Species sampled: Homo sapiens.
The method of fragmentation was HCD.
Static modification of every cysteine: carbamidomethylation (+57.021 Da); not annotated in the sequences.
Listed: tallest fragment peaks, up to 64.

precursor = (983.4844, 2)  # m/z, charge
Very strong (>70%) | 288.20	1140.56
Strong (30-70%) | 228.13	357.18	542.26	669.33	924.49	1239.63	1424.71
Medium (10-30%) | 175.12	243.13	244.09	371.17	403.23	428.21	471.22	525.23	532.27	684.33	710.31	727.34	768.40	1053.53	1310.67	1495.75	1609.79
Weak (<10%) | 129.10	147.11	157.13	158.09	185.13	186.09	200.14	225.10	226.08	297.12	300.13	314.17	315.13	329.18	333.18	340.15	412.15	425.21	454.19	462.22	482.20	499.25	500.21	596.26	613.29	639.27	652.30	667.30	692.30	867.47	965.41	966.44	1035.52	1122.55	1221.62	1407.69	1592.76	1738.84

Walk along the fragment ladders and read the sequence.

The precursor appears at m/z 983.4844 with charge 2+; its neutral mass is 1964.954 Da.

y series from the C-terminal end, starting value H2O + H+ (19.018):
y1 175.12: +156.10 = R
y2 288.20: +113.08 = L/I
y3 403.23: +115.03 = D
y4 532.27: +129.04 = E
y5 669.33: +137.06 = H
y6 768.40: +99.07 = V
y7 867.47: +99.07 = V
y8 924.49: +57.02 = G
y9 1053.53: +129.04 = E
y10 1140.56: +87.03 = S
y11 1239.63: +99.07 = V
y12 1310.67: +71.04 = A
y13 1424.71: +114.04 = N
y14 1495.75: +71.04 = A
y15 1609.79: +114.04 = N
y16 1738.84: +129.05 = E
End of the y ladder to MH+: 227.12 = maybe A + R, or L/I + N, or Q + V; order not shown

With a proton (1.007) as the starting point, the b ladder from the N-terminus reads:
b2 228.13: +227.12 = maybe A + R, or L/I + N, or Q + V; order not shown
b3 357.18: +129.05 = E
b4 471.22: +114.04 = N
b5 542.26: +71.04 = A
b7 727.34: +185.08 = maybe A + N, or G + Q; order not shown

That gives [227.12 Da]ENANAVSEGVVHEDLR; these steps do not settle the rest. L is written for L/I.

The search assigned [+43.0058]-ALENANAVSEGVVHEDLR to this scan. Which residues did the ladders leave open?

[+43.0058]-AL weighs 227.127, for the gap of 227.12.
The peptide's calculated mass is 1964.955 Da.

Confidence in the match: 99%
Peaks accounted for: y10 (1140.56), y2 (288.20), y11 (1239.63), b3 (357.18), y8 (924.49), y5 (669.33), y13 (1424.71), b5 (542.26), b2 (228.13), b7 (727.34), y12 (1310.67), y6 (768.40), y9 (1053.53), b5-17 (525.23), internal-LE (243.13), y14 (1495.75), y3 (403.23), y1 (175.12), b7-17 (710.31), y15 (1609.79), y4 (532.27), b4 (471.22), internal-NANA (371.17), internal-LENA (428.21), internal-EN (244.09), internal-NA (186.09), y13-17 (1407.69), y7 (867.47), internal-ENA (315.13), a2 (200.14), internal-EN-18 (226.08), b4-17 (454.19), b6-17 (639.27), y10-18 (1122.55), internal-NAN (300.13), y5-17 (652.30), a3 (329.18), y11-18 (1221.62), y16 (1738.84), internal-ENA-18 (297.12), y15-17 (1592.76), y9-18 (1035.52), y1-17 (158.09)